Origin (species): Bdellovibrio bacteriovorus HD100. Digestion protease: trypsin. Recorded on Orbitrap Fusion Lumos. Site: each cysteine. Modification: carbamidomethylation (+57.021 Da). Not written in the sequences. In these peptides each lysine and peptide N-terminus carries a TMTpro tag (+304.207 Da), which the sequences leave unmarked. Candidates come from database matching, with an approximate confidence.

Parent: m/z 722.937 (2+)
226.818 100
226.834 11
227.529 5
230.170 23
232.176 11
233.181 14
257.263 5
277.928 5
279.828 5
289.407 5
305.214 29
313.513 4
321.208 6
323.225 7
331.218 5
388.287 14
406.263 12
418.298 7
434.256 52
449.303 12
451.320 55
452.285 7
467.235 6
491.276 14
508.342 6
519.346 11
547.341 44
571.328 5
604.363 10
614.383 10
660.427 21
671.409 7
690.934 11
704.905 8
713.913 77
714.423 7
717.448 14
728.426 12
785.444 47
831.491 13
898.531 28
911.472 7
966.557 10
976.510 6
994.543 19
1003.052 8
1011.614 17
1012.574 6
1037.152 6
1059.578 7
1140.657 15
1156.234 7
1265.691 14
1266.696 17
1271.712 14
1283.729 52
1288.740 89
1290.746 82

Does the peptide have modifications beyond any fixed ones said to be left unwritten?
No modifications to list.

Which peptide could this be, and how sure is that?
ELLGGGYK
ID confidence: 0.99

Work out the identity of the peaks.
305.214 whole tag
406.263 a1
434.256 b1
451.320 y1
519.346 a2
547.341 b2
614.383 y2
660.427 b3
671.409 y3
714.423 parent-NH3²⁺
717.448 b4
728.426 y4
785.444 y5
831.491 b6
898.531 y6
966.557 a7
994.543 b7
1011.614 y7

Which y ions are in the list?
y1, y2, y3, y4, y5, y6 and y7.